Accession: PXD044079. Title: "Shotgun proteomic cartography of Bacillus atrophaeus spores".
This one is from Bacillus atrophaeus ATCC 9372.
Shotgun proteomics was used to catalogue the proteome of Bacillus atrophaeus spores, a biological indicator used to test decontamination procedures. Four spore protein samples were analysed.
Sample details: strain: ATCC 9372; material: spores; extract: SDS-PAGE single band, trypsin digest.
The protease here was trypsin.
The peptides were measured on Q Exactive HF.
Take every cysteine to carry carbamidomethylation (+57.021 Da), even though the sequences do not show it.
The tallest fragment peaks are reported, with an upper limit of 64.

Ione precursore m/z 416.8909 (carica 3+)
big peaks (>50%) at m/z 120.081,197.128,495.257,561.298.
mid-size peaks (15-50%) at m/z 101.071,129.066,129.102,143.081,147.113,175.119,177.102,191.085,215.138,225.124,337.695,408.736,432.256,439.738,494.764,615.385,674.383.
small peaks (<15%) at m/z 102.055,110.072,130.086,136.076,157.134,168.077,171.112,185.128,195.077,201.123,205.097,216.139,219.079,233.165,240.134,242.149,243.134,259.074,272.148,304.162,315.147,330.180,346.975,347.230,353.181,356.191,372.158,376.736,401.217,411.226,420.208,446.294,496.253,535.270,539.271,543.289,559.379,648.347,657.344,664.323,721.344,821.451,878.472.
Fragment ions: y_1 +R at 175.119; y_2 +E at 304.162; y_3 +K at 432.256; y_4 +E at 561.298; y_5 +I at 674.383; y_5^2 at 337.695; y_6 +F at 821.451; y_6^2 at 411.226; y_7 +G at 878.472; y_7^2 at 439.738; b_2 +EI at 243.134; y_4-H2O at 543.289; y_4-H2O^2 at 272.148; y_8-H2O^2 at 494.764; y_8-NH3^2 at 495.257; b_2-H2O at 225.124; b_3-H2O at 353.181; a_1 at 102.055; a_2 at 215.138; internal GF-CO at 177.102; internal GF at 205.097; internal IQ at 242.149; imm(Q) at 101.071; imm(F) at 120.081
Possible identities: {"EIQGFIEKER": "almost certain"}
Chemical formula: C55H89N15O18; Calculated mass: 1247.6510 Da; Precursor error: -0.1 ppm; Intensity explained: 55%; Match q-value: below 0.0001; Precursor neutral mass: 1247.651 Da